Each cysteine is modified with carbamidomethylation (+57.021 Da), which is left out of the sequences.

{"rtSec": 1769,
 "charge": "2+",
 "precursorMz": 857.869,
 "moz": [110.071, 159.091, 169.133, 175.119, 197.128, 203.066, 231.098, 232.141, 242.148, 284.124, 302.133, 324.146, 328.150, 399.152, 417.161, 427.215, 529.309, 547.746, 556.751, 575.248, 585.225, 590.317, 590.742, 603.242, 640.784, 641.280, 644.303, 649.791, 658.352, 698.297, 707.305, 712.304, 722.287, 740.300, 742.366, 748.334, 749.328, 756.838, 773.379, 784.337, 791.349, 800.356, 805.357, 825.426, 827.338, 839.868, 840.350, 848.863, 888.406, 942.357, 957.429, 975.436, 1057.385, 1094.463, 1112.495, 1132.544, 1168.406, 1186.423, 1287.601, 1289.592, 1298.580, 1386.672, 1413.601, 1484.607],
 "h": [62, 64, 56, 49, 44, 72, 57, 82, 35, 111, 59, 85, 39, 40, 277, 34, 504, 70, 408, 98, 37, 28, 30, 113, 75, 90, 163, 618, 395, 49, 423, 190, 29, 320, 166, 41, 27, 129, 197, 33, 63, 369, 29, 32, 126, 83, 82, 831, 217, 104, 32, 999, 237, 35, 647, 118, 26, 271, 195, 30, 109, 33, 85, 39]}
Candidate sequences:
1. DSVDWHSDDEPSLGR | 0.99
Modifications: none | Elemental formula: C71H103N21O29 | Calculated monoisotopic mass: 1713.7231 Da | Bond coverage: 12 of 14 | Precursor neutral mass: 1713.723 Da | Residues whose order the peaks leave open: P11-L13
Assigned peaks:
110.071  Imm-H
159.091  Imm-W
175.119  y1
203.066  b2
232.141  y2
284.124  b3-H2O
302.133  b3
324.146  int(WH)
399.152  b4-H2O
417.161  b4
427.215  int(EPSL)
529.309  y5
547.746  y10-H2O++
556.751  y10++
575.248  a5
585.225  b5-H2O
603.242  b5
640.784  y11-H2O++
641.280  y11-NH3++
649.791  y11++
658.352  y6
698.297  y12-H2O++
707.305  y12++
712.304  a6
722.287  b6-H2O
740.300  b6
756.838  y13++
773.379  y7
791.349  y14-H2O++
800.356  y14++
827.338  b7
848.863  parent-H2O++
888.406  y8
942.357  b8
957.429  y9-H2O
975.436  y9
1057.385  b9
1112.495  y10
1186.423  b10
1298.580  y11
1413.601  y12

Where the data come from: Recorded for this sample: run type: standard. Note that fragmentation was by HCD. These are synthetic peptides, not a digest.